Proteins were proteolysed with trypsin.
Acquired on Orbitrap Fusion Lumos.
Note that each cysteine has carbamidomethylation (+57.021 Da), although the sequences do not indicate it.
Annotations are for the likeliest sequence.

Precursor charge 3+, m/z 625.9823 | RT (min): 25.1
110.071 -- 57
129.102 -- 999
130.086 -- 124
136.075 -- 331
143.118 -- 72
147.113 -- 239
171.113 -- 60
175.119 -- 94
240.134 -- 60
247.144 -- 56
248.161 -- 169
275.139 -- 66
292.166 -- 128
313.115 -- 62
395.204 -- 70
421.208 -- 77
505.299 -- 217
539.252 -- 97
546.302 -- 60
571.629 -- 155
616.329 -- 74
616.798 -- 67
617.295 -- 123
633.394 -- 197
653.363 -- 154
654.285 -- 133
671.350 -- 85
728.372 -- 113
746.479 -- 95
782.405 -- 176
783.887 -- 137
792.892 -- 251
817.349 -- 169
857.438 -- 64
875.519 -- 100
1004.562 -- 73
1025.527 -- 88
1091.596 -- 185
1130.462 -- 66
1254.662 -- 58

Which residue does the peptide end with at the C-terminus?
Lysine, symbol K.

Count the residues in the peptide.
16 residues in total.

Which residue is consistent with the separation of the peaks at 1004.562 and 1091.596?
The match is serine (S): gap 87.034, residue mass 87.032.

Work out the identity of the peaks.
m/z 129.102: y1-H2O
m/z 130.086: y1-NH3
m/z 136.075: imm Y
m/z 147.113: y1
m/z 248.161: y2
m/z 275.139: b2-NH3
m/z 292.166: b2
m/z 421.208: b3
m/z 505.299: y5
m/z 546.302: y10++
m/z 571.629: y15+++
m/z 633.394: y6
m/z 671.350: y12++
m/z 728.372: y13++
m/z 746.479: y7
m/z 783.887: y14-H2O++
m/z 792.892: y14++
m/z 875.519: y8
m/z 1004.562: y9
m/z 1091.596: y10
m/z 1130.462: b9
m/z 1254.662: y11

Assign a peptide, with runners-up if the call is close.
YKENSYSEEIKGTVTK
Match confidence: 99%